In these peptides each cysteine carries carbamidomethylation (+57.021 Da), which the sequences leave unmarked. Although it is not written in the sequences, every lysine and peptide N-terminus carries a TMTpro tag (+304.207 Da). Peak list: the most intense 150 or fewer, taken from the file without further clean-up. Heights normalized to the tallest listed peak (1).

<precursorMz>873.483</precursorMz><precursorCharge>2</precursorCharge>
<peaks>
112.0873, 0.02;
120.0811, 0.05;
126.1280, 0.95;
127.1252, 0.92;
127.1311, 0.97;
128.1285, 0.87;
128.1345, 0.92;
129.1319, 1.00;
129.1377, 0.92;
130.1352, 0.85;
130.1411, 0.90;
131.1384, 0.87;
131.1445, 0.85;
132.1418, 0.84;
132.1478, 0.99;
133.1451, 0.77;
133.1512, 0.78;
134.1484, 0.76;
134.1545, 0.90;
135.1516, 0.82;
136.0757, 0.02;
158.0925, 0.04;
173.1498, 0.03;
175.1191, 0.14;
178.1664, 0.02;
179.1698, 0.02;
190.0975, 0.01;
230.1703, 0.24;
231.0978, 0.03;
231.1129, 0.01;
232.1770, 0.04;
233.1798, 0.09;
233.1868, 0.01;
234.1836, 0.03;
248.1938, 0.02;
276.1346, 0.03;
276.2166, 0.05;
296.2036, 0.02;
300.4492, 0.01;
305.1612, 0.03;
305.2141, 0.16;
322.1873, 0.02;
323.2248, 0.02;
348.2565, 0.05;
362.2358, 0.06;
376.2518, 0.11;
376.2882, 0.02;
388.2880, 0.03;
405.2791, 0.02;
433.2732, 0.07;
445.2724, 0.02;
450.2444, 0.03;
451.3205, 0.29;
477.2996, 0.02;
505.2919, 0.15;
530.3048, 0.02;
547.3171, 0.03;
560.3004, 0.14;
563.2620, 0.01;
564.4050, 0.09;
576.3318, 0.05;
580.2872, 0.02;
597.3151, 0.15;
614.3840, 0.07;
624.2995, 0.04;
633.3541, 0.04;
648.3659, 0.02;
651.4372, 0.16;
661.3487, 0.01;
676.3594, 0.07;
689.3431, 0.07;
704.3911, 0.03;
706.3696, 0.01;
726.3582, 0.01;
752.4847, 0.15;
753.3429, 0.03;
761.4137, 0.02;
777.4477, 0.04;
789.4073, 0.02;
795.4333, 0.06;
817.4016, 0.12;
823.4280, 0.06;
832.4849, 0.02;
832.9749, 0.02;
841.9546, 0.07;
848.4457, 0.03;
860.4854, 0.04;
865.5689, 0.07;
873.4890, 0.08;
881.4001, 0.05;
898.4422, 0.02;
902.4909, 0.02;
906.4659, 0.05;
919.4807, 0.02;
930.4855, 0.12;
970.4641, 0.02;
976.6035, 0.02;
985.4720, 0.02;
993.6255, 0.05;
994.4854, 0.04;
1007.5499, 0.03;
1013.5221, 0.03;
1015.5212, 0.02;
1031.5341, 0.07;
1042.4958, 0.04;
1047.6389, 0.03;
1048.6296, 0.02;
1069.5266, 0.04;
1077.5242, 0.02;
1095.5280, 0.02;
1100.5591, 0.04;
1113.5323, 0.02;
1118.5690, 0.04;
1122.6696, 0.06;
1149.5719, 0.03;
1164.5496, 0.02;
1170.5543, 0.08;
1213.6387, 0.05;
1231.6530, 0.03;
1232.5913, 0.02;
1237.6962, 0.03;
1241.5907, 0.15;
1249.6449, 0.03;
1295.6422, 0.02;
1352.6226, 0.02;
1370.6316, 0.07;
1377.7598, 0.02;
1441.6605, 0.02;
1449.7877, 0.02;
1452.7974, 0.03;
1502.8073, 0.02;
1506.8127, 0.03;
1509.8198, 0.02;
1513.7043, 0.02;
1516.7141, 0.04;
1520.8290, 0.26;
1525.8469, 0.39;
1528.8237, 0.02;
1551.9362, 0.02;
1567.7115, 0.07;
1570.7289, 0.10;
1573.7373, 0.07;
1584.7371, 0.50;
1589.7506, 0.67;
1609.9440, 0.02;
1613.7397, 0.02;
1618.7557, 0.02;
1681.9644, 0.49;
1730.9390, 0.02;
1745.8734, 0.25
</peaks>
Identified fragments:
ion	m/z
reporter ion	126.1280
reporter ion	127.1252
reporter ion	127.1311
reporter ion	128.1285
reporter ion	128.1345
reporter ion	129.1319
reporter ion	129.1377
reporter ion	130.1352
reporter ion	130.1411
reporter ion	131.1384
reporter ion	131.1445
reporter ion	132.1418
reporter ion	132.1478
reporter ion	133.1451
reporter ion	133.1512
reporter ion	134.1484
reporter ion	134.1545
reporter ion	135.1516
whole tag	305.2141
b1	362.2358
b2-CH4SO	445.2724
y1	451.3205
b3-CH4SO	560.3004
y2	564.4050
b3	624.2995
y3	651.4372
b4-CH4SO	689.3431
y4	752.4847
b4	753.3429
b5-CH4SO	817.4016
y5	865.5689
p^2+	873.4890
b5	881.4001
b6-CH4SO	930.4855
y6-NH3	976.6035
y6	993.6255
b6	994.4854
b7-CH4SO	1031.5341
b7-H2O	1077.5242
b7	1095.5280
b8-CH4SO	1118.5690
y7	1122.6696
b8-H2O	1164.5496
b9-CH4SO	1231.6530
y8	1237.6962
b9	1295.6422
Peptide: GM[Oxidation]DEQLTSLK (99%)
Modified residues: oxidation on M2
Molecular formula: C62[13C]14H130N14[15N]4O25S
Calculated monoisotopic mass: 1744.9526 Da
Intensity explained: 74%
Backbone bonds with an ion: 9 of 9
Species: Homo sapiens
Residues the ladder does not order: none

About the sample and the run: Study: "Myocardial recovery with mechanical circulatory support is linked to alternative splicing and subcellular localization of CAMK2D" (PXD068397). Species: Homo sapiens. Digest: trypsin. Analysis was carried out on Q Exactive HF-X. Multiply charged fragments may be listed at their singly charged m/z, since the data were charge-deconvoluted.